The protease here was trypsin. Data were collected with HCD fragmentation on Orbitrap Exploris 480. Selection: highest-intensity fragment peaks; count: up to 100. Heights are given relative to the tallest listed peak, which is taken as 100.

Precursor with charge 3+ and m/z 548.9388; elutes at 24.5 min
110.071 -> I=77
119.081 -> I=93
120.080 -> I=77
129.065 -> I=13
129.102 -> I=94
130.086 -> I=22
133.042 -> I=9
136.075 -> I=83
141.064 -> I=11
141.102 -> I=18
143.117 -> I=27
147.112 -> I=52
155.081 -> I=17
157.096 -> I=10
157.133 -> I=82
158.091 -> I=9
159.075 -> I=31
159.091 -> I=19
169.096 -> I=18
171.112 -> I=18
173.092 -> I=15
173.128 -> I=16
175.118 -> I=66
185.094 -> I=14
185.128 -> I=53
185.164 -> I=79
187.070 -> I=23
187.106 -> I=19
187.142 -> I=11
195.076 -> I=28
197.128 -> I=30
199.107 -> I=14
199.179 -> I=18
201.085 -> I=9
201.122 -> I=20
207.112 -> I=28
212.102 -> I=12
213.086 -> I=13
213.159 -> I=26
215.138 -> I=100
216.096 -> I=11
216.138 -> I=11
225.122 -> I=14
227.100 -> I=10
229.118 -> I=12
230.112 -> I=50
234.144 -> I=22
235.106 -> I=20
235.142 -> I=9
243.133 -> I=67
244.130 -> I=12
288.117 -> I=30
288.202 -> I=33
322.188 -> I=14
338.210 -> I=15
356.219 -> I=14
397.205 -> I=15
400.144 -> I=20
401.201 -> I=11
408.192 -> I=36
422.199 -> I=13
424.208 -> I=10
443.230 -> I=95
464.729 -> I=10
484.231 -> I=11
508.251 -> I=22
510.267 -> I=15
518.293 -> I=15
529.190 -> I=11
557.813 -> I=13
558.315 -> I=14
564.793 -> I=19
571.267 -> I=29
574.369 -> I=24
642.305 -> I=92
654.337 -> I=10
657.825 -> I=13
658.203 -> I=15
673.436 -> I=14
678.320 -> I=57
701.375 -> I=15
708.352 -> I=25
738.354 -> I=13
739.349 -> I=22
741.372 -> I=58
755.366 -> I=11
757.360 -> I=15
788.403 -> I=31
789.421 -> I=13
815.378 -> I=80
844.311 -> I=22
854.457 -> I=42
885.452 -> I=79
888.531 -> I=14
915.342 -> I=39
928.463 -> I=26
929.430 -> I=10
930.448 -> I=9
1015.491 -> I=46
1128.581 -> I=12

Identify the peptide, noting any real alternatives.
TQTGELSIHC[Carbamidomethyl]TELR (99%)

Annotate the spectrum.
y1	175.118
y2	288.202
y4	518.293
y5	678.320
y6	815.378
y6^2+	408.192
y7	928.463
y8	1015.491
y8^2+	508.251
y9	1128.581
y9^2+	564.793
y11^2+	657.825
y12^2+	708.352
b2	230.112
y1-17	158.091
b2-18	212.102
b2-17	213.086
internal-TGE	288.117
internal-TGEL	401.201
imm(H)	110.071
imm(C(cam))	133.042

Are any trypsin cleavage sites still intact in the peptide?
Zero.

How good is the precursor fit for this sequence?
Calculation gives m/z 548.9385, hence an error of +0.5 ppm.

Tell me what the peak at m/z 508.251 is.
The ion observed at m/z 508.251 is y8^2+. It represents the last 8 residues (SIHCTELR), charge 2+.